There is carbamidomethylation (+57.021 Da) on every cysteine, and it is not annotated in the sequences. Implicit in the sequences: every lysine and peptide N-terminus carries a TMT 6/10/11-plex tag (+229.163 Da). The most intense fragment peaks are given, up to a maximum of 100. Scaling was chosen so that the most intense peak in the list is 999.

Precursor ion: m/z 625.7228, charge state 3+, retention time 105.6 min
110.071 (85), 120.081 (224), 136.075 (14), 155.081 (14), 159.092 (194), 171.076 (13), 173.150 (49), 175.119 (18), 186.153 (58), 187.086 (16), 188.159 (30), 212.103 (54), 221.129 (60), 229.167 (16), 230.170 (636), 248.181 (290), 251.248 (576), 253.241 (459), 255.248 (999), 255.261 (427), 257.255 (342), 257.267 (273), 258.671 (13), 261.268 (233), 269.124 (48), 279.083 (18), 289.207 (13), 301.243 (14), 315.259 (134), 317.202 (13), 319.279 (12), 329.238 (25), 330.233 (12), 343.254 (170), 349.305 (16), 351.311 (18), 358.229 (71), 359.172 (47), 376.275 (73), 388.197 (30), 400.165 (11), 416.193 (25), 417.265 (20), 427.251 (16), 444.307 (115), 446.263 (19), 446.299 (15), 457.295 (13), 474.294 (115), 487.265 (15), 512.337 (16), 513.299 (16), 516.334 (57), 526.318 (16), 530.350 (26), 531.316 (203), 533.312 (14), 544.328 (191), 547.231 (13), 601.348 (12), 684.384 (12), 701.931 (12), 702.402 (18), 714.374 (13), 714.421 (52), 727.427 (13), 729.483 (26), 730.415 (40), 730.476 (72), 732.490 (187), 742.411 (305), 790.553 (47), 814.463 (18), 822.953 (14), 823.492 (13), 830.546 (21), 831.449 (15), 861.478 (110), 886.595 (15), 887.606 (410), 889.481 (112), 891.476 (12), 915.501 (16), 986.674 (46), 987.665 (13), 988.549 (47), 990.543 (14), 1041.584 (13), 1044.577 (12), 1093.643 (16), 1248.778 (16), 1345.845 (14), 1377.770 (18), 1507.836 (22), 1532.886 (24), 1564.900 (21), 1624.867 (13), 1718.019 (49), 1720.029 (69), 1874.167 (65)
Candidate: IMGPNFVPGKK
Reliability: very high
Modifications: only the fixed ones; Mass error: +2.4 ppm; Share of listed intensity explained: 33%; Cleavages seen: 8 of 10; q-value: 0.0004; Precursor neutral mass: 1874.147 Da; Residues the ladder does not order: P4-N5, G9-K10
Fragment annotation:
| m/z | ion |
|---|---|
| 120.081 | F immonium |
| 230.170 | whole tag |
| 269.124 | internal GPN |
| 315.259 | a_1 |
| 343.254 | b_1 |
| 359.172 | internal PNF |
| 376.275 | y_1 |
| 400.165 | internal MGPN |
| 416.193 | internal GPNF |
| 444.307 | y_4^2 |
| 446.299 | a_2 |
| 474.294 | b_2 |
| 512.337 | internal PGK |
| 531.316 | b_3 |
| 714.421 | a_5 |
| 742.411 | b_5 |
| 790.553 | y_3 |
| 887.606 | y_4 |
| 889.481 | b_6 |
| 986.674 | y_5 |
| 988.549 | b_7 |

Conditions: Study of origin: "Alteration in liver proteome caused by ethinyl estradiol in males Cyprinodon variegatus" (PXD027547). The sample material stems from Cyprinodon variegatus. Experimental condition: run type: fraction series; material: liver; sex: male; TMT mix: 5 ethinyl estradiol 100 ng/L pools and 5 solvent control (DMSO) pools; time: 7 days exposure. enzyme=trypsin. The instrument was LTQ Orbitrap Elite.